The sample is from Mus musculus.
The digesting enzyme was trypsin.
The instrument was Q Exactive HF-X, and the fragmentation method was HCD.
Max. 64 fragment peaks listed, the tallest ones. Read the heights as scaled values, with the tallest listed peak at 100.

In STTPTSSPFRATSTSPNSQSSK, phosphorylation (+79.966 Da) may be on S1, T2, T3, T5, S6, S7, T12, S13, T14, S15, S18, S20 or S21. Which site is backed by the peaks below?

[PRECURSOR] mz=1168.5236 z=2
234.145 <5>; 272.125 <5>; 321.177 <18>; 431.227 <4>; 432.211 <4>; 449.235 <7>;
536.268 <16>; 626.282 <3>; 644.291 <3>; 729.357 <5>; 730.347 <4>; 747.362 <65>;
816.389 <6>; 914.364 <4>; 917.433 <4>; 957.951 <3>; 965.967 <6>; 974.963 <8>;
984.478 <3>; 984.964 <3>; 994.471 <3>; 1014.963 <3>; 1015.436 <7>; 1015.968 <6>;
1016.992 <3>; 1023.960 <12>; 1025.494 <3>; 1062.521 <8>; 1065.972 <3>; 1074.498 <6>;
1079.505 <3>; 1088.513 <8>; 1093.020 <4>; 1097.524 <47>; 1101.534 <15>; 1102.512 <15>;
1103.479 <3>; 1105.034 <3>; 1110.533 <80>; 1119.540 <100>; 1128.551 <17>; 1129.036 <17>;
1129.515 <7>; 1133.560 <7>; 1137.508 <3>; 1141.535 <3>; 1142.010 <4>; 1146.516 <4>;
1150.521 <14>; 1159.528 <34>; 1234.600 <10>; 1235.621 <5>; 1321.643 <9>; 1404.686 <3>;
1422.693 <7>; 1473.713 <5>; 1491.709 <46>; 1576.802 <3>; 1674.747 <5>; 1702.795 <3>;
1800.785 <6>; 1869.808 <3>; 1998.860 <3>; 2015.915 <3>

Site assignment: S15 (STTPTSSPFRATSTS[Phospho]PNSQSSK). The signal assigned to y8 at 914.364 and b14 at 1422.693 is compatible with S15 and not with T14. Ion evidence (y8 at 914.364, b13 at 1321.643 and b14 at 1422.693) fits S15, not S13. S15 accounts for b12 at 1234.600, b13 at 1321.643 and b14 at 1422.693, which T12 cannot do.

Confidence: near certain
Identified fragments: y2 = 234.145 | y3 = 321.177 | y4 = 449.235 | y5 = 536.268 | y7 = 747.362 | y8 = 914.364 | y15 = 1674.747 | y19^2+ = 1023.960 | y20^2+ = 1074.498 | b10 = 1062.521 | b11 = 1133.560 | b12 = 1234.600 | b13 = 1321.643 | b14 = 1422.693 | b17 = 1800.785 | y4-H2O = 431.227 | y4-NH3 = 432.211 | y7-H2O = 729.357 | y7-NH3 = 730.347 | y8-H3PO4 = 816.389 | y9-H3PO4 = 917.433 | y19-H3PO4^2+ = 974.963 | y19-H2O^2+ = 1014.963 | y19-NH3^2+ = 1015.436 | y20-H3PO4^2+ = 1025.494 | y20-NH3^2+ = 1065.972 | b3-H2O = 272.125 | b7-H2O = 644.291 | b14-H2O = 1404.686 | b15-H3PO4 = 1491.709 | b17-H3PO4 = 1702.795 | b18-H2O = 1869.808 | b19-NH3 = 1998.860 | precursor-H3PO4^2+ = 1119.540 | precursor-H2O^2+ = 1159.528